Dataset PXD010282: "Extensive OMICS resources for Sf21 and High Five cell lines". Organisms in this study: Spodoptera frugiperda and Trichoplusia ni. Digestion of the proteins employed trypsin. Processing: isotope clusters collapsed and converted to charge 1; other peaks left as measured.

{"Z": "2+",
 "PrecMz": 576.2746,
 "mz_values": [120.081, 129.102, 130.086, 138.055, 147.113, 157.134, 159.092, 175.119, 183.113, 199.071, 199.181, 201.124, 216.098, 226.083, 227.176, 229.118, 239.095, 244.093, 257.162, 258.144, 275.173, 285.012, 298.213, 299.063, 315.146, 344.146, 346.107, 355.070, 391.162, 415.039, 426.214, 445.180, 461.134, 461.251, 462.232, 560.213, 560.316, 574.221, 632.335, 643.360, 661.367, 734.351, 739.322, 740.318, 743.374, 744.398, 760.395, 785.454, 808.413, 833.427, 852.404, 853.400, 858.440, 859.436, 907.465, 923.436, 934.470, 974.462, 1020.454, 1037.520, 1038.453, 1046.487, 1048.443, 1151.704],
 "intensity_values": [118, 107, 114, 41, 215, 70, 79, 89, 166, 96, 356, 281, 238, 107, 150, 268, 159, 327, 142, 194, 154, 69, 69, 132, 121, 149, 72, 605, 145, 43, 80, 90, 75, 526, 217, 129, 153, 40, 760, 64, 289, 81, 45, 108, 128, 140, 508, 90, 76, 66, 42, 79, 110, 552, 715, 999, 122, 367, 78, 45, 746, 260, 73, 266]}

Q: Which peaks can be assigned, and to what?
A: 147.113 (y1); 275.173 (y2); 461.251 (y3); 560.316 (y4); 661.367 (y5); 808.413 (y6); 923.436 (y7); 1038.453 (y8); 229.118 (b2); 344.146 (b3); 129.102 (y1-18); 130.086 (y1-17); 257.162 (y2-18); 258.144 (y2-17); 643.360 (y5-18); 859.436 (y7-64); 974.462 (y8-64); 1020.454 (y8-18); 574.221 (b5-18); 201.124 (a2); 159.092 (imm(W))

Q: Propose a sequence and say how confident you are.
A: LDDM[Oxidation]TVWQK
P(correct): 0.99

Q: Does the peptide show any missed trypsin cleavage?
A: None present.